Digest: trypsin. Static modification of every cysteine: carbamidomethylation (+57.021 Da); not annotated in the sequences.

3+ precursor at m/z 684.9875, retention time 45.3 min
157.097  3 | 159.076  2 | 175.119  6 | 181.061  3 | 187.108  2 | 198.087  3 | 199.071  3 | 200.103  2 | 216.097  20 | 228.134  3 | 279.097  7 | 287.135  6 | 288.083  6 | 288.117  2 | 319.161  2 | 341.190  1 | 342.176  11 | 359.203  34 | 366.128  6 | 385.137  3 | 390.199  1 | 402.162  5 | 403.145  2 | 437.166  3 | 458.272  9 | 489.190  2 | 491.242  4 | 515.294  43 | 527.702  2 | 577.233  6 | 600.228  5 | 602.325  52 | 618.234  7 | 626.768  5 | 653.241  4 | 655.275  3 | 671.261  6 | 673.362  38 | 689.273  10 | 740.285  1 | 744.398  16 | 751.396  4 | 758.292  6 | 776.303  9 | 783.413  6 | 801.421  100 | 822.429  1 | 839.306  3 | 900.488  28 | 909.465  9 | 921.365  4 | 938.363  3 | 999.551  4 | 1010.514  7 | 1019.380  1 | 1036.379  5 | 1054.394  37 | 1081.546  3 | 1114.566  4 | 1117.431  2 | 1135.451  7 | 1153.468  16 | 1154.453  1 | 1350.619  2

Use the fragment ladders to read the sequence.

Given a precursor m/z of 684.9875 and a charge of 3+, the neutral mass equals 2051.941 Da.

y fragments, read from the C-terminus, starting with one water and one proton (19.018):
y1 175.119: +156.101 = R
y3 359.203: +184.084 = a gap that fits P + S (order open)
y4 458.272: +99.069 = V
y5 515.294: +57.022 = G
y6 602.325: +87.031 = S
y7 673.362: +71.037 = A
y8 744.398: +71.036 = A
y9 801.421: +57.023 = G
y10 900.488: +99.067 = V
y11 999.551: +99.063 = V
Last y ion to whole peptide (MH+): 1053.40 = residues not identified by this step

b series, N-terminal residue first, counted from a proton (1.007):
b2 216.097: +215.090 = a gap that fits N + T, or Q + S (order open)
b3 287.135: +71.038 = A
b4 402.162: +115.027 = D
b5 489.190: +87.028 = S
b6 618.234: +129.044 = E
b7 689.273: +71.039 = A
b8 776.303: +87.030 = S
b10 1054.394: +278.091 = a gap that fits D + Y, or F + M, or M + M(+15.99) (order open)
b11 1153.468: +99.074 = V

What the steps support is {215.090}ADSEAS{278.091}VVGAASGV{184.084}R; they leave the rest open.

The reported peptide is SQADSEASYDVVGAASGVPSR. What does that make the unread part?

215.090 Da is SQ, whose residues add up to 215.091.
278.091 Da is YD, whose residues add up to 278.090.
184.084 Da is PS, whose residues add up to 184.085.
Peptide mass: 2051.940 Da (calculated).

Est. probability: 99%
Peaks accounted for: y1+ 175.119; y3+ 359.203; y4+ 458.272; y5+ 515.294; y6+ 602.325; y7+ 673.362; y8+ 744.398; y9+ 801.421; y10+ 900.488; y11+ 999.551; b2+ 216.097; b3+ 287.135; b4+ 402.162; b5+ 489.190; b6+ 618.234; b7+ 689.273; b8+ 776.303; b10+ 1054.394; b11+ 1153.468; y3-H2O+ 341.190; y3-NH3+ 342.176; y9-H2O+ 783.413; b2-H2O+ 198.087; b2-NH3+ 199.071; b4-NH3+ 385.137; b6-H2O+ 600.228; b7-H2O+ 671.261; b8-H2O+ 758.292; b9-H2O+ 921.365; b10-H2O+ 1036.379; b11-H2O+ 1135.451; internal VG 157.097; internal AS 159.076; internal QA 200.103; internal VGA 228.134; internal YD 279.097; internal SEA 288.117; internal SYD 366.128; internal ADSE 403.145; internal ASYD 437.166